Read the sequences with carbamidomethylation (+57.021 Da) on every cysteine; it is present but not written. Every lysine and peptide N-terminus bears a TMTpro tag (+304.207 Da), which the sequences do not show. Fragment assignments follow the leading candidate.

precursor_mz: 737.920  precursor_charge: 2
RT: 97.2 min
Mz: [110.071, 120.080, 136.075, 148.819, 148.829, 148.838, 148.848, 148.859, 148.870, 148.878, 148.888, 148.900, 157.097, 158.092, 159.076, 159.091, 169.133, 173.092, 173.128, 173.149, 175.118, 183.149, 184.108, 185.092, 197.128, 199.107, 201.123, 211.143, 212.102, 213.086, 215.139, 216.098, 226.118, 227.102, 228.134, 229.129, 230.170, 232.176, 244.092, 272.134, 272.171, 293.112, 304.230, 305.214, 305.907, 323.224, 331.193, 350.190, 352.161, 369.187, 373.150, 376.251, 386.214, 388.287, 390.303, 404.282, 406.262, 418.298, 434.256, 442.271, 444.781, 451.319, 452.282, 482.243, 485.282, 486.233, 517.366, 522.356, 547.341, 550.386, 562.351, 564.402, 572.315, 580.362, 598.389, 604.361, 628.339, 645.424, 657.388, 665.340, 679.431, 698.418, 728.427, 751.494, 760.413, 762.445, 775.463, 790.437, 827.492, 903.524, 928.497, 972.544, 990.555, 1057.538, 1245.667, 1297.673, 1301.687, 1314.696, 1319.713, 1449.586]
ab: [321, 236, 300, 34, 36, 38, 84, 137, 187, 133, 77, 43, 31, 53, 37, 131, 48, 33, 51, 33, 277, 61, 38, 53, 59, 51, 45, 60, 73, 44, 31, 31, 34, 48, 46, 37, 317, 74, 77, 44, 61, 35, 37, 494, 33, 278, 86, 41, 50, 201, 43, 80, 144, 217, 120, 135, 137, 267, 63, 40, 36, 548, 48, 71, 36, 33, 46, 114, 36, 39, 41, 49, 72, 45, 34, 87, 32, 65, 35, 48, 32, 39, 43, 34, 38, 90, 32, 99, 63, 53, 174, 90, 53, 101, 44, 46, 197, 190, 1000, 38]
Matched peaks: 175.118 [y1]; 386.214 [y3]; 485.282 [y4]; 572.315 [y5]; 928.497 [y8]; 1057.538 [y9]; 418.298 [b1]; 547.341 [b2]; 604.361 [b3]; 790.437 [b4]; 903.524 [b5]; 990.555 [b6]; 158.092 [y1-NH3]; 272.134 [y2-NH3]; 369.187 [y3-NH3]; 972.544 [b6-H2O]; 390.303 [a1]; 762.445 [a4]; 373.150 [int. EGW]; 486.233 [int. EGWL]; 159.091 [immonium W]; 305.214 [intact tag]
Suggested sequence: IEGWLSVPNR
ID confidence: 99%
Lower-ranked matches: -
Mods: only the fixed ones
Chemical formula: C61[13C]7H108N16[15N]2O18
Calculated mass: 1473.8265 Da
Bond coverage: 8 of 9
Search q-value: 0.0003
From protein: Rho-associated protein kinase 1 (Rock1, P70335)
Protein positions: 1121-1130
Precursor neutral mass: 1473.825 Da

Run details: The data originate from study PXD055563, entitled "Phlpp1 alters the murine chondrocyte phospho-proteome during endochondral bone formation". The biological source of the sample is Mus musculus. Recorded for this sample: material: chondrocytes; extract: total protein (unenriched); fraction: 02. Digestion: trypsin. Source instrument: Orbitrap Fusion Lumos.